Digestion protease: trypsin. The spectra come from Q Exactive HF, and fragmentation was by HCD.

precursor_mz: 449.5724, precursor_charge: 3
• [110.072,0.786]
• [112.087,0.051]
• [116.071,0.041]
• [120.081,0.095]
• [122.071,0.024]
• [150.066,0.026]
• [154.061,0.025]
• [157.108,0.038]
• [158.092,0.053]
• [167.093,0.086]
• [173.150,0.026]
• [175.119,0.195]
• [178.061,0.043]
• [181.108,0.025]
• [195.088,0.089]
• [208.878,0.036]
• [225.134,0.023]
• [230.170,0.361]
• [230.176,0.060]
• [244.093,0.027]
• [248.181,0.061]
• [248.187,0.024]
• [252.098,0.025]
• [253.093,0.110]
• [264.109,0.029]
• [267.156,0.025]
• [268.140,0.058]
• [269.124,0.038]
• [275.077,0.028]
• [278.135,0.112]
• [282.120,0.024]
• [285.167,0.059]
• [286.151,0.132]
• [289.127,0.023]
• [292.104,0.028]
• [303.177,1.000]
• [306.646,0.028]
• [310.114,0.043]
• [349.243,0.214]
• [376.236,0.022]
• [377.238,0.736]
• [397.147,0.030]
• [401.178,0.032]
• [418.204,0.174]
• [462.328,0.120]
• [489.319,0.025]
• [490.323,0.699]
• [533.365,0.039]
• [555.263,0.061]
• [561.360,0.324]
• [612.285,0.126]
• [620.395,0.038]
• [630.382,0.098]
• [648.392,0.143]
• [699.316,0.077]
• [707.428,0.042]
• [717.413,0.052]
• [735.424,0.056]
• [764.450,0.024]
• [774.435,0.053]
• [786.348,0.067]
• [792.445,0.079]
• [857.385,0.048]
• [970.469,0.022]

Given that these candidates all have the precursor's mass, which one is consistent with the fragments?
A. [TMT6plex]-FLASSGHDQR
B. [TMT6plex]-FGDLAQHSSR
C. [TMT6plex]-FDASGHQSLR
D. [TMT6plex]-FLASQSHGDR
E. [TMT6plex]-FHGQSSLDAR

[TMT6plex]-FLASSGHDQR, labeled A. Series b and y, matched ions: 17 for A, 3 for B, 3 for C, 9 for D and 3 for E.

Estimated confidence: 99%
Ion assignments:
110.072	imm H
112.087	imm R-NH3
120.081	imm F
157.108	y1-H2O+
158.092	y1-NH3+
167.093	int GH-CO
175.119	y1+
195.088	int GH
230.170	intact tag
244.093	int DQ
253.093	int HD
264.109	int SGH-H2O
278.135	y4++
282.120	int SGH
285.167	y2-H2O+
286.151	y2-NH3+
303.177	y2+
306.646	y5++
310.114	int GHD
349.243	a1+
377.238	b1+
397.147	int SGHD
401.178	y3-NH3+
418.204	y3+
462.328	a2+
490.323	b2+
533.365	a3+
555.263	y4+
561.360	b3+
612.285	y5+
620.395	a4+
630.382	b4-H2O+
648.392	b4+
699.316	y6+
707.428	a5+
717.413	b5-H2O+
735.424	b5+
764.450	a6+
774.435	b6-H2O+
786.348	y7+
792.445	b6+
857.385	y8+
970.469	y9+